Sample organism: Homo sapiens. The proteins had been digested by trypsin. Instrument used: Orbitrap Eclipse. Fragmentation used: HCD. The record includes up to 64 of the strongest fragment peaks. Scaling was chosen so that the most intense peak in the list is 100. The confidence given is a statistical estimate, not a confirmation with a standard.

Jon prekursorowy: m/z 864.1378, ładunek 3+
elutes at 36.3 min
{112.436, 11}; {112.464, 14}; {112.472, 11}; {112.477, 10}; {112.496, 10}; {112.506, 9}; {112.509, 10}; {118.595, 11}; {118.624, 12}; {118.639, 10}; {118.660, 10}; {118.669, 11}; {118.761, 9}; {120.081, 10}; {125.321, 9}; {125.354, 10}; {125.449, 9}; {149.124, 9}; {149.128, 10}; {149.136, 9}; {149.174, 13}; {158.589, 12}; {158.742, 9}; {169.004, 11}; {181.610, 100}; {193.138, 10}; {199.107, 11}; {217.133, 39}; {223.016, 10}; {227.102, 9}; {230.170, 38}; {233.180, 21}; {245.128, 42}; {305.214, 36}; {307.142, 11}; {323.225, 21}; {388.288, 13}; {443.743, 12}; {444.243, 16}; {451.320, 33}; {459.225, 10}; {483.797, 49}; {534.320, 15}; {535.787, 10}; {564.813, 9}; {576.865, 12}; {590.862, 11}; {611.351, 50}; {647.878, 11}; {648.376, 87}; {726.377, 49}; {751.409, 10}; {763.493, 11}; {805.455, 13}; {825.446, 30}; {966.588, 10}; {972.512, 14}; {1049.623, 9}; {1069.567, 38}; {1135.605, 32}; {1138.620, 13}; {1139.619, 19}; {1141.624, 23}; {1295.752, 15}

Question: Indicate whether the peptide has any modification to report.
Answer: Yes. On the peptide: a TMTpro tag on the N-terminus, a TMTpro tag on K1, carbamidomethylation on C13 and a TMTpro tag on K14.

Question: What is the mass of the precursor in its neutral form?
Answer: It comes to 2589.392 Da, via (m/z − 1.00728) × 3.

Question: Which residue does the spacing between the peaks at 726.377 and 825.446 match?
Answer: The gap amounts to 99.069; the matching residue is valine (V) at residue mass 99.068.

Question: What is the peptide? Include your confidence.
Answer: (+304.21)-K(+304.21)NDTLDPEPFVDC(+57.02)K(+304.21)
Estimated confidence: 99%

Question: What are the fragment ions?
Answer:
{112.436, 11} n/a; {112.464, 14} n/a; {112.472, 11} n/a; {112.477, 10} n/a; {112.496, 10} n/a; {112.506, 9} n/a; {112.509, 10} n/a; {118.595, 11} n/a; {118.624, 12} n/a; {118.639, 10} n/a; {118.660, 10} n/a; {118.669, 11} n/a; {118.761, 9} n/a; {120.081, 10} immonium F; {125.321, 9} n/a; {125.354, 10} n/a; {125.449, 9} n/a; {149.124, 9} n/a; {149.128, 10} n/a; {149.136, 9} n/a; {149.174, 13} n/a; {158.589, 12} n/a; {158.742, 9} n/a; {169.004, 11} n/a; {181.610, 100} n/a; {193.138, 10} n/a; {199.107, 11} n/a; {217.133, 39} n/a; {223.016, 10} n/a; {227.102, 9} n/a; {230.170, 38} n/a; {233.180, 21} n/a; {245.128, 42} n/a; {305.214, 36} intact tag; {307.142, 11} n/a; {323.225, 21} n/a; {388.288, 13} n/a; {443.743, 12} n/a; {444.243, 16} n/a; {451.320, 33} y1; {459.225, 10} int(PFVD); {483.797, 49} b3(2+); {534.320, 15} b4(2+); {535.787, 10} n/a; {564.813, 9} n/a; {576.865, 12} n/a; {590.862, 11} b5(2+); {611.351, 50} y2; {647.878, 11} n/a; {648.376, 87} b6(2+); {726.377, 49} y3; {751.409, 10} n/a; {763.493, 11} n/a; {805.455, 13} n/a; {825.446, 30} y4; {966.588, 10} b3; {972.512, 14} y5; {1049.623, 9} b4-H2O; {1069.567, 38} y6; {1135.605, 32} n/a; {1138.620, 13} n/a; {1139.619, 19} n/a; {1141.624, 23} n/a; {1295.752, 15} b6

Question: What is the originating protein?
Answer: CREB-binding protein (CREBBP, Q92793), residues 1271 to 1284.